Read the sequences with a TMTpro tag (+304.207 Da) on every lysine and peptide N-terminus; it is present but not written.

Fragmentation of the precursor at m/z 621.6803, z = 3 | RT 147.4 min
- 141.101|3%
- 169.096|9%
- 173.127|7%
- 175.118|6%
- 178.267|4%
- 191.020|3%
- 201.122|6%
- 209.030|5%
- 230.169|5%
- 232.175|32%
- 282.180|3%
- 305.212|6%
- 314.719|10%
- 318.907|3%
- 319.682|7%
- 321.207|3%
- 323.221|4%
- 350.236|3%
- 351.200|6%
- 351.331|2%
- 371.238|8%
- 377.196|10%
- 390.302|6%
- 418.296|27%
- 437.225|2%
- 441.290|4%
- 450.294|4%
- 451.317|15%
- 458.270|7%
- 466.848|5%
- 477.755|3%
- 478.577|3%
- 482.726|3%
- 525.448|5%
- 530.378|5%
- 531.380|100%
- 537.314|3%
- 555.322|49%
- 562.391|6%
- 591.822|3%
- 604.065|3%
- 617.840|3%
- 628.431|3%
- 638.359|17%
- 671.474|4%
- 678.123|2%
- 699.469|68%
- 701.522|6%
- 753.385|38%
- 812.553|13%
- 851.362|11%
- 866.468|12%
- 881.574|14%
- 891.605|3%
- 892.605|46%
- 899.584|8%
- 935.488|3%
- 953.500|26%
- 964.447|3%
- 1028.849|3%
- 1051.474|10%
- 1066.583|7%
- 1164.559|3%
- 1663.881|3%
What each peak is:
| m/z | ion |
|---|---|
| 175.12 | y1 +R |
| 371.24 | y3 +PV |
| 458.27 | y4 +S |
| 555.32 | y5 +P |
| 851.36 | y7 +DT[Phospho] |
| 964.45 | y8 +L |
| 482.73 | y8++ |
| 1051.47 | y9 +S |
| 1164.56 | y10 +L |
| 418.30 | b1 +L |
| 531.38 | b2 +I |
| 628.43 | b3 +P |
| 699.47 | b4 +A |
| 812.55 | b5 +L |
| 899.58 | b6 +S |
| 537.31 | y5-H2O |
| 638.36 | y6-H3PO4 |
| 319.68 | y6-H3PO4++ |
| 753.39 | y7-H3PO4 |
| 377.20 | y7-H3PO4++ |
| 866.47 | y8-H3PO4 |
| 953.50 | y9-H3PO4 |
| 1066.58 | y10-H3PO4 |
| 617.84 | y12-H3PO4++ |
| 881.57 | b6-H2O |
| 390.30 | a1 |
| 671.47 | a4 |
| 141.10 | internal PA-CO |
| 169.10 | internal PA |
| 173.13 | internal LS-CO |
| 201.12 | internal LS |
| 282.18 | internal IPA |
| 305.21 | intact tag |
Top hit: LIPALSLDT[Phospho]PSPVR (confidence 99%)
Theoretical neutral mass: 1862.0239 Da; Explained intensity: 71%; Residues whose order the peaks leave open: D8-T9, P12-V13

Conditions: The sample: fraction: 7. The proteins were cleaved with trypsin. Fragment ions were generated by HCD.